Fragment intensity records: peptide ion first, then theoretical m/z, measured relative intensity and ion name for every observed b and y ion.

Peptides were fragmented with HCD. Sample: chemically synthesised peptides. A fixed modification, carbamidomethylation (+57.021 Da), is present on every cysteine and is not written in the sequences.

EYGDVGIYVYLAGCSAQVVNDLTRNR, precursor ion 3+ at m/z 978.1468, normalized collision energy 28
175.119(2%) y1,
289.162(1%) y2,
293.113(9%) b2,
350.135(2%) b3,
444.736(1%) y7 2+,
465.162(17%) b4,
494.270(2%) y8 2+,
543.804(1%) y9 2+,
564.230(12%) b5,
607.834(1%) y10 2+,
621.251(9%) b6,
643.352(1%) y11 2+,
659.395(6%) y5,
686.868(2%) y12 2+,
734.336(11%) b7,
766.884(3%) y13 2+,
774.422(1%) y6,
795.394(21%) y14 2+,
830.913(23%) y15 2+,
887.455(19%) y16 2+,
888.465(7%) y7,
897.399(3%) b8,
968.987(43%) y17 2+,
996.467(2%) b9,
1018.521(34%) y18 2+,
1100.052(100%) y19 2+,
1156.594(15%) y20 2+,
1159.531(1%) b10,
1185.105(82%) y21 2+,
1234.639(14%) y22 2+,
1292.153(4%) y23 2+,
1320.664(17%) y24 2+

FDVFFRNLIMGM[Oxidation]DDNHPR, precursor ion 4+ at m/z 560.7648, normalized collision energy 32
175.119(17%) y1,
205.119(3%) y3 2+,
262.140(11%) y4 2+,
263.103(100%) b2,
272.172(93%) y2,
319.654(8%) y5 2+,
362.171(20%) b3,
377.167(5%) y6 2+,
409.231(15%) y3,
450.685(17%) y7 2+,
463.730(3%) b7 2+,
479.196(43%) y8 2+,
520.272(3%) b8 2+,
523.274(26%) y4,
544.716(51%) y9 2+,
577.940(15%) y14 3+,
601.258(11%) y10 2+,
626.963(37%) y15 3+,
638.300(24%) y5,
659.986(17%) y16 3+,
698.328(12%) y17 3+,
753.327(43%) y6,
866.406(12%) y14 2+,
900.363(4%) y7,
926.452(12%) b7,
939.941(13%) y15 2+,
957.384(46%) y8,
1039.536(12%) b8,
1088.425(31%) y9

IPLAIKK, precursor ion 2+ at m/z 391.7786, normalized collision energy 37
147.113(46%) y1,
211.144(97%) b2,
275.208(94%) y2,
324.228(4%) b3,
335.237(40%) y6 2+,
388.292(32%) y3,
395.265(34%) b4,
459.329(100%) y4,
572.413(87%) y5,
669.466(43%) y6

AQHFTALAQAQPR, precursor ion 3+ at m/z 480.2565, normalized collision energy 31
175.119(28%) y1,
200.103(18%) b2,
272.172(29%) y2,
300.167(3%) y5 2+,
328.661(5%) b6 2+,
335.685(4%) y6 2+,
337.162(8%) b3,
385.203(7%) b7 2+,
400.230(23%) y3,
420.722(8%) b8 2+,
471.267(100%) y4,
484.230(10%) b4,
520.270(4%) b10 2+,
585.278(11%) b5,
599.326(56%) y5,
620.333(6%) y11 2+,
656.315(40%) b6,
670.363(49%) y6,
769.399(31%) b7,
840.436(11%) b8

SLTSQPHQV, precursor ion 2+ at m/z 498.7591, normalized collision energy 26
118.086(1%) y1,
201.123(45%) b2,
246.145(4%) y2,
302.171(14%) b3,
304.661(2%) y5 2+,
348.177(1%) y6 2+,
383.204(7%) y3,
389.203(1%) b4,
398.701(14%) y7 2+,
440.220(2%) b8 2+,
455.243(2%) y8 2+,
480.257(62%) y4,
517.262(3%) b5,
608.315(9%) y5,
695.347(33%) y6,
751.373(1%) b7,
796.395(100%) y7,
909.479(1%) y8

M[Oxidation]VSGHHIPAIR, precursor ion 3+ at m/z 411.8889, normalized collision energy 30
175.119(26%) y1,
228.650(14%) y4 2+,
247.111(1%) b2,
264.615(1%) b5 2+,
333.145(7%) b6 2+,
353.722(5%) y6 2+,
359.240(5%) y3,
422.251(6%) y7 2+,
456.293(100%) y4,
494.278(14%) y9 2+,
528.224(6%) b5,
543.812(2%) y10 2+,
569.377(17%) y5,
665.282(8%) b6,
706.436(15%) y6

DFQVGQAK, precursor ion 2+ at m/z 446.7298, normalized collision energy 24
147.113(15%) y1,
218.150(11%) y2,
263.103(42%) b2,
315.682(17%) y6 2+,
346.208(3%) y3,
389.216(10%) y7 2+,
391.161(38%) b3,
403.230(85%) y4,
490.230(7%) b4,
502.298(100%) y5,
630.357(93%) y6,
746.347(2%) b7

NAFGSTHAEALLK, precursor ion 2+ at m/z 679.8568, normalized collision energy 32
147.113(38%) y1,
186.087(62%) b2,
260.197(32%) y2,
333.156(42%) b3,
373.281(7%) y3,
390.177(5%) b4,
391.232(9%) y7 2+,
441.756(6%) y8 2+,
444.318(15%) y4,
458.201(1%) b9 2+,
477.209(1%) b5,
485.272(7%) y9 2+,
493.720(4%) b10 2+,
513.783(28%) y10 2+,
550.262(2%) b11 2+,
573.361(11%) y5,
587.317(100%) y11 2+,
622.835(30%) y12 2+,
644.398(24%) y6,
715.316(6%) b7,
781.457(28%) y7,
786.353(7%) b8,
882.504(22%) y8,
915.396(13%) b9,
969.536(18%) y9,
986.433(28%) b10,
1026.558(88%) y10,
1099.517(33%) b11,
1173.626(49%) y11,
1212.601(10%) b12,
1244.663(2%) y12

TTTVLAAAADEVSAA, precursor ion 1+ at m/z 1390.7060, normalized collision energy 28
403.219(13%) b4,
516.303(16%) b5,
587.340(49%) b6,
658.377(95%) b7,
729.414(100%) b8,
800.451(65%) b9,
915.478(50%) b10,
1044.521(81%) b11,
1143.589(26%) b12,
1230.621(18%) b13